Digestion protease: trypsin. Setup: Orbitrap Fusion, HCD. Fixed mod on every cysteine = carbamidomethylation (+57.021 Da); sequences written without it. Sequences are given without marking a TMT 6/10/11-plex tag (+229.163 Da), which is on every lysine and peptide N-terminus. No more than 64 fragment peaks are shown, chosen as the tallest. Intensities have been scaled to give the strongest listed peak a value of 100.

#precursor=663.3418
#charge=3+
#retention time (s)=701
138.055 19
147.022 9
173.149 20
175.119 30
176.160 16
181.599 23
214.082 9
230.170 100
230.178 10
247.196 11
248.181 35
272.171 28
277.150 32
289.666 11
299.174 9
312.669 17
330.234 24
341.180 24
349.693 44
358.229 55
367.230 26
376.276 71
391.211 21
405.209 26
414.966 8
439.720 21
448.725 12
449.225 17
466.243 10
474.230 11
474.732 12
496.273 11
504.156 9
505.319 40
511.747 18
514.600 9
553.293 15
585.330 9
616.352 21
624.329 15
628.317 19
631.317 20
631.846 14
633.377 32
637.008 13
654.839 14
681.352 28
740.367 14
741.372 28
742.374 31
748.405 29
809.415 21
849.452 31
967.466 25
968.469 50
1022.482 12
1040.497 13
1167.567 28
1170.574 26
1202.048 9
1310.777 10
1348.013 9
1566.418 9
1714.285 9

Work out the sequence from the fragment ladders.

Precursor m/z = 663.3418, charge = 3+, neutral mass = 1987.004 Da.

y ladder from the C-terminus, baseline water + proton = 19.018:
y1 376.276: +357.258 = K(+229.16)
y2 505.319: +129.043 = E
y3 633.377: +128.058 = Q
y4 748.405: +115.028 = D
y5 849.452: +101.047 = T
Difference between MH+ and the last y ion: 1138.56 = a gap that this step does not resolve

Here is the b series, read from the N-terminus and starting from a proton (1.007):
b1 367.230: +366.223 = H with the terminal +229.16
b2 496.273: +129.043 = E
b3 553.293: +57.020 = G
b4 624.329: +71.036 = A
b5 681.352: +57.023 = G
b6 809.415: +128.063 = Q
b? 1040.497: +231.082 = a gap that could be A + C(+57.02)

The complement of y 849.452 lies 99.07 from b 1040.497: V

The steps fix HEGAGQ{231.082}VTDQEK, where a mass stands for residues that they leave open.

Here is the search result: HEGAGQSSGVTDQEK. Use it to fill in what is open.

- SSG: calculated 231.086, observed 231.082
Total: 1987.001 Da calculated, 1987.004 Da from the precursor.

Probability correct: 99%
What each peak is:
m/z 230.170: intact tag
m/z 277.150: b3++
m/z 312.669: b4++
m/z 341.180: b5++
m/z 367.230: b1
m/z 376.276: y1
m/z 405.209: b6++
m/z 439.720: b7-H2O++
m/z 448.725: b7++
m/z 496.273: b2
m/z 505.319: y2
m/z 511.747: b9-H2O++
m/z 553.293: b3
m/z 616.352: y3-NH3
m/z 624.329: b4
m/z 633.377: y3
m/z 681.352: b5
m/z 748.405: y4
m/z 809.415: b6
m/z 849.452: y5
m/z 1022.482: b9-H2O
m/z 1040.497: b9